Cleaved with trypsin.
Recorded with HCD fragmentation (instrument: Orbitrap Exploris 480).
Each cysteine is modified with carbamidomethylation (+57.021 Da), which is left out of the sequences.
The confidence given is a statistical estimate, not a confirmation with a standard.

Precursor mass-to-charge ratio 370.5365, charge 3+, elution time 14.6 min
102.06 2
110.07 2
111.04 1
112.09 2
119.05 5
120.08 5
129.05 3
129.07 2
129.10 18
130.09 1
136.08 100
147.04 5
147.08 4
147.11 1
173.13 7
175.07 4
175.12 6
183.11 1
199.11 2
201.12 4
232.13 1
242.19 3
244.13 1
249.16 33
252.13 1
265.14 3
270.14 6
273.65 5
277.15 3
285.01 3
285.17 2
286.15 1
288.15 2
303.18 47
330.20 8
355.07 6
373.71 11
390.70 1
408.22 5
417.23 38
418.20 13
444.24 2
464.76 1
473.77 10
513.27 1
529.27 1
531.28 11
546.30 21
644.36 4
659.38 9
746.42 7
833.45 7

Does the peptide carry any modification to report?
No modifications to list.

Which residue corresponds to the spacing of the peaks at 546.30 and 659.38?
Peak-to-peak difference 113.08; matches leucine or isoleucine (L/I), residue mass 113.08.

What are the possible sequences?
{"YISSLKDQR": 0.99}

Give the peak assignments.
  175.12 y(1) +R
  303.18 y(2) +Q
  418.20 y(3) +D
  546.30 y(4) +K
  273.65 y(4)^2
  659.38 y(5) +L
  330.20 y(5)^2
  746.42 y(6) +S
  373.71 y(6)^2
  833.45 y(7) +S
  417.23 y(7)^2
  473.77 y(8)^2 +I
  277.15 b(2) +YI
  285.17 y(2)-H2O
  286.15 y(2)-NH3
  529.27 y(4)-NH3
  265.14 y(4)-NH3^2
  408.22 y(7)-H2O^2
  464.76 y(8)-H2O^2
  249.16 a(2)
  147.08 int. SS-CO
  173.13 int. IS-CO
  175.07 int. SS
  183.11 int. IS-H2O
  201.12 int. IS
  242.19 int. LK
  244.13 int. KD
  270.14 int. ISS-H2O
  288.15 int. ISS
  444.24 int. SLKD
  112.09 imm(R-NH3)
  136.08 imm(Y)

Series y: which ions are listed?
y1, y2, y3, y4, y5, y6, y7 and y8.

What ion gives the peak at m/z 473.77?
It is y(8)^2 at m/z 473.77: the last 8 residues (ISSLKDQR), charge 2+.